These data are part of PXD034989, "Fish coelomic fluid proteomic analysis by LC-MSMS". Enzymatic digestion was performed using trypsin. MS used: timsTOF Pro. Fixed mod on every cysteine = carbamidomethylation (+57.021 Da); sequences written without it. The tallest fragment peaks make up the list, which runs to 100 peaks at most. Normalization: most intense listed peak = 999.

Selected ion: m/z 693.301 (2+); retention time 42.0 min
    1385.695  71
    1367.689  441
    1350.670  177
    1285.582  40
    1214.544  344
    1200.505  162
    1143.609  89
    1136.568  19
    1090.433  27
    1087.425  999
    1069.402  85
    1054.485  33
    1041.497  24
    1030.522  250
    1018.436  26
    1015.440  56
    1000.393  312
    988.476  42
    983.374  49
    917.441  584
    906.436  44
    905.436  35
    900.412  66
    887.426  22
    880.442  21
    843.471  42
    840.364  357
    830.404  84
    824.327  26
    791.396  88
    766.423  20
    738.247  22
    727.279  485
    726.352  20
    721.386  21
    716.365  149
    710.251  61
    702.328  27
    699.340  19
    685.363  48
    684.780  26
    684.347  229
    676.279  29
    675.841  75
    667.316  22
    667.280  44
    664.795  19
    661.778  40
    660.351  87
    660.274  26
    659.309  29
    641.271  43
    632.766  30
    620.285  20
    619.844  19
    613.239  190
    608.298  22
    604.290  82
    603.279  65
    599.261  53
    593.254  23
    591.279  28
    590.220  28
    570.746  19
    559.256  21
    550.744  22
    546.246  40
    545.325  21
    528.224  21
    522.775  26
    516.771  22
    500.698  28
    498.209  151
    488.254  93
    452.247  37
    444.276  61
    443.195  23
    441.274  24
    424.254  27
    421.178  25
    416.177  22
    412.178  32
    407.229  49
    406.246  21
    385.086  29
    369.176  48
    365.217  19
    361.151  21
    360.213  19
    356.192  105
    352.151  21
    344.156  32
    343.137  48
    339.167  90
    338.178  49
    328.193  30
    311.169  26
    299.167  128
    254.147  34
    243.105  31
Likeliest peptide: NALSCLNDYCR, 99%
Modified residues: only the fixed ones; Calculated mass: 1384.5864 Da; Bond coverage: 7 of 10; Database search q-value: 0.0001; Observed mass: 1384.587 Da; Residues whose order the peaks leave open: N1-A2, Y9-R11
Marked peaks:
mz,ion
1087.425,y8
727.279,y5
840.364,y6
1000.393,y7
613.239,y4
1200.505,y9
498.209,y3
299.167,b3
1069.402,y8-H2O
710.251,y5-NH3
983.374,y7-NH3
369.176,b4-NH3
412.178,y6-NH3²⁺
659.309,b6
500.698,y7²⁺
684.780,parent-NH3²⁺
361.151,int(LSC)
528.224,b5-H2O
Probable co-eluting peptide: QNLLSNLDNQAR (2+, m/z 693.36): b3 356.192, y4 488.254, y5 603.279, y6 716.365, y7 830.404, y8 917.441, y9 1030.522, y10 1143.609